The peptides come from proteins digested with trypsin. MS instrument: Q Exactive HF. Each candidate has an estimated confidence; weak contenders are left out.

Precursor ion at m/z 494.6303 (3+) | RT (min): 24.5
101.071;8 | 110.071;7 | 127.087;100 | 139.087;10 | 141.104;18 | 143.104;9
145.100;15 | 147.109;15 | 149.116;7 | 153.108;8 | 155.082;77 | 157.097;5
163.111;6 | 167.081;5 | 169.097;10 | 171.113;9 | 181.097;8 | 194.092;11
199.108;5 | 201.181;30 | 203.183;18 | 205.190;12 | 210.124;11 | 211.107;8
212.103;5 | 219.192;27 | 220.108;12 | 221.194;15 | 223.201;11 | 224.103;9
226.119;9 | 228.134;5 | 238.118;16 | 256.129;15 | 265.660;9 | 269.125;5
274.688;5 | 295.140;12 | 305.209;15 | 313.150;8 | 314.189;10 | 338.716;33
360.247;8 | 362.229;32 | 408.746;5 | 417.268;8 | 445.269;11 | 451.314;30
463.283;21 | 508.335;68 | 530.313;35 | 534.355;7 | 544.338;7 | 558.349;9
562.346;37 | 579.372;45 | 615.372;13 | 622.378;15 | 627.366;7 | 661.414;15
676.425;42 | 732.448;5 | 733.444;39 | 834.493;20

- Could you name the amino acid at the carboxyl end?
  K, that is, lysine.

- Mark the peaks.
  451.314 [y1]; 508.335 [y2]; 622.378 [y4]; 362.229 [b1]; 463.283 [b2]; 562.346 [b3]; 661.414 [b4]; 732.448 [b5]; 445.269 [b2-H2O]; 544.338 [b3-H2O]; 534.355 [a3]; 101.071 [imm(Q)]; 305.209 [tag ion]

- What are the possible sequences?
  [+304.2054]-GTVVAQGGGK[+304.2054] (confident, 99%)

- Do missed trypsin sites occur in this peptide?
  None present.

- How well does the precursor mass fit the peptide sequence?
  With a calculated m/z of 494.6347, the error comes to -8.9 ppm.

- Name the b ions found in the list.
  b1, b2, b3, b4 and b5.

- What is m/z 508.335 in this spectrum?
  m/z 508.335 is due to y2, that is, the last 2 residues (GK), charge 1+.